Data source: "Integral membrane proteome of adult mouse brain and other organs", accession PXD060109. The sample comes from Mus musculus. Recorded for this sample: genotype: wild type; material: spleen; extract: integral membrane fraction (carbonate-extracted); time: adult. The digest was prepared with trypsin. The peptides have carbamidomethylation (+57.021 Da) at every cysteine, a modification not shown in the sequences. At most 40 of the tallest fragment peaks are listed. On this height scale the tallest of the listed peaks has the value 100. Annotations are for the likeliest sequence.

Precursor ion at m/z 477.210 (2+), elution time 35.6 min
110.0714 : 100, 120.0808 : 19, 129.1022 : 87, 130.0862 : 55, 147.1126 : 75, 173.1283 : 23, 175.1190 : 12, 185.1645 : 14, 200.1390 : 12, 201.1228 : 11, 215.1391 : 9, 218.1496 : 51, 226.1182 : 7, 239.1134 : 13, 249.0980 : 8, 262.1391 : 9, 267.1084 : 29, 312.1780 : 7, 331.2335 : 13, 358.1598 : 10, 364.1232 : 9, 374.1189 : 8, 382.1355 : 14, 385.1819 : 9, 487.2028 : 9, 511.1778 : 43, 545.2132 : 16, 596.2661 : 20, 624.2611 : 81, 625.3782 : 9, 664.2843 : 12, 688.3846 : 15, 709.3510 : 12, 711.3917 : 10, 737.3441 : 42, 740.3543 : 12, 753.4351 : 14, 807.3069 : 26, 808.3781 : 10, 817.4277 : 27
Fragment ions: 120.0808 -> imm. F; 129.1022 -> y_1-H2O; 130.0862 -> y_1-NH3; 147.1126 -> y_1; 239.1134 -> b_2-NH3; 262.1391 -> y_2; 385.1819 -> b_3; 545.2132 -> b_4; 807.3069 -> b_6
Call: [+27.9949]-RAECFDK, high
Elemental formula: C39H60N12O14S
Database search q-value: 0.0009
From protein: Bone marrow proteoglycan (Prg2, Q61878)
Protein positions: 115-121
Organism: Mus musculus